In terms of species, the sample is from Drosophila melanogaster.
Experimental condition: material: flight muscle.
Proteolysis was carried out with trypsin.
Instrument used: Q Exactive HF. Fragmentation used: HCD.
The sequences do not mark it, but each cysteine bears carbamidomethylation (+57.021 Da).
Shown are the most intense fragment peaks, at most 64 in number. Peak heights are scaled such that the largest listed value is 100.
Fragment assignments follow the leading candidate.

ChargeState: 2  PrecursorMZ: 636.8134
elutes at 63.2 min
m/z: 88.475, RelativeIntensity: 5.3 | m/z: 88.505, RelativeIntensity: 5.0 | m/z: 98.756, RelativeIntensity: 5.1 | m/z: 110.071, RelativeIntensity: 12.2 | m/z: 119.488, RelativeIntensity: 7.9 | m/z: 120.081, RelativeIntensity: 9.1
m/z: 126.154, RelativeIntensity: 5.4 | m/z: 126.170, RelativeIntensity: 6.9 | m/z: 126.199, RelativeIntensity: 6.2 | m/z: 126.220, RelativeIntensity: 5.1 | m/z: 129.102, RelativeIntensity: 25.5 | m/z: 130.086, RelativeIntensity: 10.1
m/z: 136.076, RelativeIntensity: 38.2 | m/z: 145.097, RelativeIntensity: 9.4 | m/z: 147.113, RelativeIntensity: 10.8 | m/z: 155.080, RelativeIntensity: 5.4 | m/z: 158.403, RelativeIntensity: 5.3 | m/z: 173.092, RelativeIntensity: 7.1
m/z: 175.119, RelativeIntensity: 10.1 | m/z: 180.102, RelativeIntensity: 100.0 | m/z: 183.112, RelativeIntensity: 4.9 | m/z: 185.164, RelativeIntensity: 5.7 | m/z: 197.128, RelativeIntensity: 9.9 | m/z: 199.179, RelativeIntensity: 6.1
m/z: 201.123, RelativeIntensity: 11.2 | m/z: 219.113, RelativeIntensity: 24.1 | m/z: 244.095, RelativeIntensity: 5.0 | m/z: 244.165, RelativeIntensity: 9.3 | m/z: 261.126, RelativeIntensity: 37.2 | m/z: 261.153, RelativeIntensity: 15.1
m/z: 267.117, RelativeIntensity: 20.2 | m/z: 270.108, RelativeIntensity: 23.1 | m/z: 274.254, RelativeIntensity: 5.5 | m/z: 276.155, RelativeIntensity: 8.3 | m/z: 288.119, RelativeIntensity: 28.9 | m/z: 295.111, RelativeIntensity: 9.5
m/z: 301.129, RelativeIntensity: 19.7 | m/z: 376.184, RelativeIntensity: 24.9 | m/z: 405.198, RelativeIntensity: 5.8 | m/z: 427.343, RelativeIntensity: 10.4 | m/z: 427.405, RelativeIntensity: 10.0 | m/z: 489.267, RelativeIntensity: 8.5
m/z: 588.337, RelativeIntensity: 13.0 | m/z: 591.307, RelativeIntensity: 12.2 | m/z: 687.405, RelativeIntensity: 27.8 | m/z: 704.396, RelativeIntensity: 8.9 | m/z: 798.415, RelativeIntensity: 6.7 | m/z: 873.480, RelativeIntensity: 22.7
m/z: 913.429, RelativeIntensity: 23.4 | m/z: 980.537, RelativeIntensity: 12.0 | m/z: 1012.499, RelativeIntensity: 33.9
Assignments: 120.081 is imm(F) | 129.102 is y1-H2O | 130.086 is y1-NH3 | 147.113 is y1 | 197.128 is b2-CH4SO | 261.126 is b2 | 276.155 is y2 | 405.198 is y3 | 913.429 is y7 | 1012.499 is y8
Best hit: LM[Oxidation]VDFFVEEK
Match confidence: 0.99
Next best: n/a
Molecular formula: C59H89N11O18S; Intensity explained: 23%; Bond coverage: 5 of 9; Source protein: Hydroxysteroid dehydrogenase-like protein 2 (Hsdl2, Q9VB10); Position in protein: 271-280; Measured neutral mass: 1271.612 Da; Order not fixed by the main ion series: L1-M2, D4-V7
Probably co-isolated: ATDLWVVIDNK/2 at m/z 637.34, with 173.092 is b2 | 261.153 is y2 | 288.119 is b3 | 376.184 is y3 | 489.267 is y4 | 588.337 is y5 | 687.405 is y6 | 873.480 is y7